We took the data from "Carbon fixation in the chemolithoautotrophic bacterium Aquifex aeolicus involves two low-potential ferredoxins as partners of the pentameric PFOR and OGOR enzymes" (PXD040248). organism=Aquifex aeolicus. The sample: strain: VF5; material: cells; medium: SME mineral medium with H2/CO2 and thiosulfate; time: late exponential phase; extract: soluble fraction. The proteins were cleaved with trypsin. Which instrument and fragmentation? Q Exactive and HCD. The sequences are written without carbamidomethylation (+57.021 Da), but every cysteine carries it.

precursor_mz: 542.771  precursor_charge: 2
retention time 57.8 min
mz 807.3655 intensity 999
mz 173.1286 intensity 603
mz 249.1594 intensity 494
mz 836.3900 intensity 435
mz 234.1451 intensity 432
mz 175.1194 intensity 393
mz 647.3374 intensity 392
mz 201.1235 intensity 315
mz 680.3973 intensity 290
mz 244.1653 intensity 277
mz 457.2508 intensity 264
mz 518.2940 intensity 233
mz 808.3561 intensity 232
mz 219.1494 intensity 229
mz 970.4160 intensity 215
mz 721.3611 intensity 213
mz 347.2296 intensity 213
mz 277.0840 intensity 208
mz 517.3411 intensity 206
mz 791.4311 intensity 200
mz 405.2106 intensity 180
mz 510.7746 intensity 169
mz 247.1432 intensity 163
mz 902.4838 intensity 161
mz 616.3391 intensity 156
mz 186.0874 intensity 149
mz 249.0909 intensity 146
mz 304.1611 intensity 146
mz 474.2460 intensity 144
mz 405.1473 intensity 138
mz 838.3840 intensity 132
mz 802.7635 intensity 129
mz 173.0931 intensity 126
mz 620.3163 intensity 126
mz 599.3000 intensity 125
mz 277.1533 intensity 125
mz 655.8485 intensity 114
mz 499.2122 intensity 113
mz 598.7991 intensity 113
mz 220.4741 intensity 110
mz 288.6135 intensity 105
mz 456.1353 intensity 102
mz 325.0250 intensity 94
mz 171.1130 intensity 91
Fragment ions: 234.1451 = y2, 249.0909 = a2, 277.0840 = b2, 347.2296 = y3, 405.1473 = b3, 510.7746 = precursor-CH4SO 2+, 517.3411 = y5, 680.3973 = y6, 791.4311 = y7-NH3
Candidate sequences:
1. M(+15.99)EQYGIISK (confidence 0.99)
Modified residues: oxidation on M1; Cleavages seen: 5 of 8; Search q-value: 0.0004; Protein: Dihydrolipoyl dehydrogenase (lpdA, O66945); Taxon: Aquifex aeolicus; Stretches of unproven order: M1-E2, G5-I6, S8-K9
Apparently also in the isolation window: VFDTYPNAR (2+), giving 175.1194 = y1, 247.1432 = b2, 457.2508 = y4, 620.3163 = y5, 721.3611 = y6, 836.3900 = y7